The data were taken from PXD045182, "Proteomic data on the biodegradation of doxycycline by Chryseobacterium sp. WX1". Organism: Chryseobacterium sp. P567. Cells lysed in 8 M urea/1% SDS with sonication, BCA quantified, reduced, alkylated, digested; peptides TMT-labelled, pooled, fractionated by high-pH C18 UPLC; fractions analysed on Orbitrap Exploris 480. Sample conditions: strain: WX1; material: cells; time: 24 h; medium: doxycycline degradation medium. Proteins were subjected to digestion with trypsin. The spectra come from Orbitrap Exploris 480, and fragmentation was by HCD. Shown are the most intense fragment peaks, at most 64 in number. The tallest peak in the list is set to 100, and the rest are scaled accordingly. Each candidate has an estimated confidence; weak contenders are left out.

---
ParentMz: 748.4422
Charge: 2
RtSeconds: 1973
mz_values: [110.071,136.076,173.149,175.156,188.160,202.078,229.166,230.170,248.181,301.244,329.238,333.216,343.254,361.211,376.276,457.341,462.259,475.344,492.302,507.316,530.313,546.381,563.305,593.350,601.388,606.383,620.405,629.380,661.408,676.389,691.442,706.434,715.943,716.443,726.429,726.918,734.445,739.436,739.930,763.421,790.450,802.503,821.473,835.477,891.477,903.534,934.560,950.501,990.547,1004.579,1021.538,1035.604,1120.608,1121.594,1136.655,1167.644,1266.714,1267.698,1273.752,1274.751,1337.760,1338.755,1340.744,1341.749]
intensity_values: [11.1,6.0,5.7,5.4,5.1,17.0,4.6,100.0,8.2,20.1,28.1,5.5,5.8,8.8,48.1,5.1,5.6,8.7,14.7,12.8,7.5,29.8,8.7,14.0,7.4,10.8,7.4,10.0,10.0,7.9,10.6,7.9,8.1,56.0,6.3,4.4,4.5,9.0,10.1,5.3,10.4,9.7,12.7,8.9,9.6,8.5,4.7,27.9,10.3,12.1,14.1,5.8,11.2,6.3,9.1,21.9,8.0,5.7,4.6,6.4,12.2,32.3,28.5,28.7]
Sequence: (tmt)-VYTLEDAVK(tmt), 99%
PTMs: a TMT 6/10/11-plex tag on the N-terminus and a TMT 6/10/11-plex tag on K9
Elemental formula: C63[13C]8H116N12[15N]2O20
Calculated monoisotopic mass: 1494.8699 Da
Error: -0.1 ppm
Share of listed intensity explained: 48%
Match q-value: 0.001
Precursor neutral mass: 1494.870 Da
Order not fixed by the main ion series: none
Peak assignments: imm. Y 136.08, whole tag 230.17, a1 301.24, b1 329.24, y1 376.28, y2 475.34, b2 492.30, y3 546.38, b3 593.35, y4 661.41, b4 706.43, precursor-H2O 2+ 739.44, precursor-NH3 2+ 739.93, y5 790.45, b5 835.48, y6 903.53, b6 950.50, y7 1004.58, b7 1021.54, b8 1120.61, y8 1167.64